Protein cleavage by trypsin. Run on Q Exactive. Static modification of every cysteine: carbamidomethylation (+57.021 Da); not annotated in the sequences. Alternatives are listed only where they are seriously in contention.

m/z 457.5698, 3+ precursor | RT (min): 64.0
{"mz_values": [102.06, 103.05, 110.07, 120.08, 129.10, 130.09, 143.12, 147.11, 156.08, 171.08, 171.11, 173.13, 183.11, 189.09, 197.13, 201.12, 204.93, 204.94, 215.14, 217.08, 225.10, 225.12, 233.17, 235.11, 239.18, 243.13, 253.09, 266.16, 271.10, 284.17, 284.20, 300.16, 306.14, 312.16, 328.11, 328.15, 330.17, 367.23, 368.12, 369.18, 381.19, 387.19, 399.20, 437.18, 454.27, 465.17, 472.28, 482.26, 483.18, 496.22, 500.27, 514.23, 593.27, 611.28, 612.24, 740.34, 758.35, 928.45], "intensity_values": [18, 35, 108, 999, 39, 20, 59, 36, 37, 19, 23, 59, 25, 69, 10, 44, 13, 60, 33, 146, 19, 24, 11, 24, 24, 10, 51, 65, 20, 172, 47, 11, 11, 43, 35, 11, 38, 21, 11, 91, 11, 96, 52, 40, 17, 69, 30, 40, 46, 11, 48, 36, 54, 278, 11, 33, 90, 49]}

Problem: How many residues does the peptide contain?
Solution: The peptide is 12 residues long.

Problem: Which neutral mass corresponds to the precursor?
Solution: Applying (m/z − 1.00728) × 3 yields 1369.688 Da.

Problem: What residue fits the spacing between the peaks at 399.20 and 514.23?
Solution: The spacing of 115.03 matches aspartate (D), whose residue mass is 115.03.

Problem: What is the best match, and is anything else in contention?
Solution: ITDLGIFPDDHK
Posterior probability: 0.99

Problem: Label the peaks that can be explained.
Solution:
ion	m/z
imm(H)	110.07
imm(F)	120.08
y1-H2O	129.10
y1-NH3	130.09
int(LG-CO)	143.12
y1	147.11
int(LG)	171.11
int(TD-CO)	189.09
b2-H2O	197.13
b2	215.14
int(TD)	217.08
int(DH-CO)	225.10
int(DH)	253.09
y2-H2O	266.16
y2	284.17
int(LGI)	284.20
y5²⁺	306.14
b3-H2O	312.16
int(PDD)	328.11
b3	330.17
int(DDH)	368.12
y3-H2O	381.19
int(TDLG)	387.19
y3	399.20
int(PDDH)	465.17
a5	472.28
b5-H2O	482.26
y4-H2O	496.22
b5	500.27
y4	514.23
y5-H2O	593.27
y5	611.28
y6-H2O	740.34
y6	758.35
y8	928.45

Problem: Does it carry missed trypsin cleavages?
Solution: No missed cleavages.

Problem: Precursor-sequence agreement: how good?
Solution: Referenced to the computed m/z of 457.5699, the error is -0.2 ppm.

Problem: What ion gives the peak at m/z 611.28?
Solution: The annotation at m/z 611.28 is y5, which stands for the last 5 residues (PDDHK), charge 1+.

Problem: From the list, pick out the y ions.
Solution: y1, y2, y3, y4, y5, y6 and y8.